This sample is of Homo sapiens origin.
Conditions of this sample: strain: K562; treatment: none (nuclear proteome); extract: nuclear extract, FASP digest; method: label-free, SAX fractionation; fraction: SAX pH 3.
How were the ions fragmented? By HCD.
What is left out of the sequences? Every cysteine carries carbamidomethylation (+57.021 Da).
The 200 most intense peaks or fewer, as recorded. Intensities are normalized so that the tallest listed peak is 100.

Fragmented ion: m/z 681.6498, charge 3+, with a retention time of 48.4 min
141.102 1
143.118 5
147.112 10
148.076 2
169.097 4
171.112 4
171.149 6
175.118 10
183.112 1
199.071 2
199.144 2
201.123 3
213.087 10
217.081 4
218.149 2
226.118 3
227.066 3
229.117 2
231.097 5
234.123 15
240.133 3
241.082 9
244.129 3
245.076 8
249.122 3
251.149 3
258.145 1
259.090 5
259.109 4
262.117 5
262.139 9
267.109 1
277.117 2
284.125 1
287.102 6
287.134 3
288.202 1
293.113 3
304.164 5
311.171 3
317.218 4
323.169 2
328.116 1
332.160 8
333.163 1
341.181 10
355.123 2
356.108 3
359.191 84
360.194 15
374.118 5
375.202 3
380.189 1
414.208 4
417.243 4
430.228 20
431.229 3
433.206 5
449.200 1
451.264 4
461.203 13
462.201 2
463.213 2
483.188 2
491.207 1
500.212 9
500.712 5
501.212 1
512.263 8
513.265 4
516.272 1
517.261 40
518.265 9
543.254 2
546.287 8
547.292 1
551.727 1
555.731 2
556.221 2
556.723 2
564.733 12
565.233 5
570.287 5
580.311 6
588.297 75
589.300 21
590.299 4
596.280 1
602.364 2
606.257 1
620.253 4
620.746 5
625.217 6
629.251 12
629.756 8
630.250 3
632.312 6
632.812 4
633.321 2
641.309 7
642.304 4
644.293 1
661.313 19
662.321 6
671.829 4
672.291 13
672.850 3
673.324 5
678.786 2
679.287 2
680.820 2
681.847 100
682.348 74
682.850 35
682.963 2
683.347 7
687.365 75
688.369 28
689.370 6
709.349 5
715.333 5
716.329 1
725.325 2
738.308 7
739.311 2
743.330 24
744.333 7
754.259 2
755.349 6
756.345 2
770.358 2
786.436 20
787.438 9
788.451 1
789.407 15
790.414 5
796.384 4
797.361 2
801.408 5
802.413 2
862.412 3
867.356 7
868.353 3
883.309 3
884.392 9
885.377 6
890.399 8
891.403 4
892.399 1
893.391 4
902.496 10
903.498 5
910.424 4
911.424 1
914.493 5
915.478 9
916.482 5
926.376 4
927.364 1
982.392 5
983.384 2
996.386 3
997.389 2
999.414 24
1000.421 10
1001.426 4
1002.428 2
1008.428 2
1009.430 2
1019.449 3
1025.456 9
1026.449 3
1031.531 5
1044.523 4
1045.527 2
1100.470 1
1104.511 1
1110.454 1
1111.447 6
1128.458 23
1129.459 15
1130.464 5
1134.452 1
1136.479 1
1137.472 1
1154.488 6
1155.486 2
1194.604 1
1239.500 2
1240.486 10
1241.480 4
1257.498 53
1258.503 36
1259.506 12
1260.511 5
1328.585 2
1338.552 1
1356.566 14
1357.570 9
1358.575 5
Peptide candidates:
- NFLHENEDEEVVASAPDK [0.99]
Modified residues: none | Elemental formula: C87H131N23O34 | Theoretical neutral mass: 2041.9229 Da | Error: +2.3 ppm | Bonds covered: 16 of 17 | Precursor neutral mass: 2041.928 Da | Order not fixed by the main ion series: N1-F2
Peak annotations: {"141.10": "int AP-CO", "143.12": "int VA-CO", "147.11": "y1", "169.10": "int AP", "171.11": "int VA", "171.15": "int VV-CO", "199.14": "int VV", "201.12": "int EV-CO", "213.09": "int PD", "217.08": "int ED-CO", "227.07": "int ED-H2O", "229.12": "int EV", "231.10": "int EE-CO", "234.12": "a2", "240.13": "int VAS-H2O", "241.08": "int EE-H2O", "244.13": "y2-H2O", "245.08": "int ED", "251.15": "int LH", "258.15": "int VAS", "259.09": "int EE", "262.12": "b2", "262.14": "y2", "267.11": "int HE", "284.13": "int APD", "341.18": "y3-H2O", "356.11": "int EDE-H2O", "359.19": "y3", "360.19": "y3+i", "374.12": "int EDE", "375.20": "b3", "380.19": "int LHE", "430.23": "y4", "431.23": "y4+i", "491.21": "b8-H2O^2", "500.21": "b8^2", "500.71": "b8^2+i", "501.21": "b8^2+2i", "512.26": "b4", "513.27": "b4+i", "517.26": "y5", "518.27": "y5+i", "555.73": "b9-H2O^2", "556.22": "b9-NH3^2", "556.72": "b9-NH3^2+i", "564.73": "b9^2", "565.23": "b9^2+i", "570.29": "y6-H2O", "588.30": "y6", "589.30": "y6+i", "590.30": "y6+2i", "620.25": "b10-H2O^2", "620.75": "b10-NH3^2", "629.25": "b10^2", "629.76": "b10^2+i", "641.31": "b5", "678.79": "b11^2", "679.29": "b11^2+i", "687.37": "y7", "688.37": "y7+i", "689.37": "y7+2i", "755.35": "b6", "756.35": "b6+i", "786.44": "y8", "787.44": "y8+i", "867.36": "b7-NH3", "868.35": "b7-NH3+i", "884.39": "b7", "915.48": "y9", "916.48": "y9+i", "982.39": "b8-NH3", "999.41": "b8", "1000.42": "b8+i", "1001.43": "b8+2i", "1002.43": "b8+3i", "1044.52": "y10", "1045.53": "y10+i", "1110.45": "b9-H2O", "1128.46": "b9", "1129.46": "b9+i", "1130.46": "b9+2i", "1239.50": "b10-H2O", "1240.49": "b10-NH3", "1241.48": "b10-NH3+i", "1257.50": "b10", "1258.50": "b10+i", "1259.51": "b10+2i", "1260.51": "b10+3i", "1338.55": "b11-H2O", "1356.57": "b11", "1357.57": "b11+i", "1358.58": "b11+2i"}